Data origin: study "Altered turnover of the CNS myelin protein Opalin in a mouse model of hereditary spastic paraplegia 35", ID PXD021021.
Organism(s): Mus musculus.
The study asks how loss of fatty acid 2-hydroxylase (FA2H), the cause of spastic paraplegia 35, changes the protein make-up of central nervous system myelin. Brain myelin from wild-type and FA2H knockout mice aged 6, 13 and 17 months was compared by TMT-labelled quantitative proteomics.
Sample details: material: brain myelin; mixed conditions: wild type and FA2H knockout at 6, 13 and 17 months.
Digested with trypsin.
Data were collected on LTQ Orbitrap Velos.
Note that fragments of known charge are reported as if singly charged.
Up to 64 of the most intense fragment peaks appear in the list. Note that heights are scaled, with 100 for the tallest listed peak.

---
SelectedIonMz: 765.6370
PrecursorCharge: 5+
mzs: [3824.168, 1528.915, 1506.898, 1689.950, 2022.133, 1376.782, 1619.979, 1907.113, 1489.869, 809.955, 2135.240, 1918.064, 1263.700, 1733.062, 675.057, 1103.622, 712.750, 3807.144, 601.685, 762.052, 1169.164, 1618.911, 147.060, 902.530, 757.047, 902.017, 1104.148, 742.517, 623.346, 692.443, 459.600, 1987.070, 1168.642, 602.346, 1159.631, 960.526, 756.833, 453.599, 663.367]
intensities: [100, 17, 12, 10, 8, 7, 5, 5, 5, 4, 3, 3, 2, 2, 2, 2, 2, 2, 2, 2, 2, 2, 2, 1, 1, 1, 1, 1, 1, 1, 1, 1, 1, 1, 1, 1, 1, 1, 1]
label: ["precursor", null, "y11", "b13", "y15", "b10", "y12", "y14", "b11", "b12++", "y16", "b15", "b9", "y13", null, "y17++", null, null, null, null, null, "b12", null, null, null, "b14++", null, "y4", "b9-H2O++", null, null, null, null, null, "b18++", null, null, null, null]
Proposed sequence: [TMT6plex]-K[TMT6plex]DGSASGTTLLEALDC[Propionamide]ILPPTRPTDK[TMT6plex]PLR, probability 0.90
Calculated monoisotopic mass: 3823.1486 Da
Error: +0.0 ppm
Bonds covered: 11 of 28
Protein: Elongation factor 1-alpha 1 (Eef1a1, P10126)
Precursor neutral mass: 3823.149 Da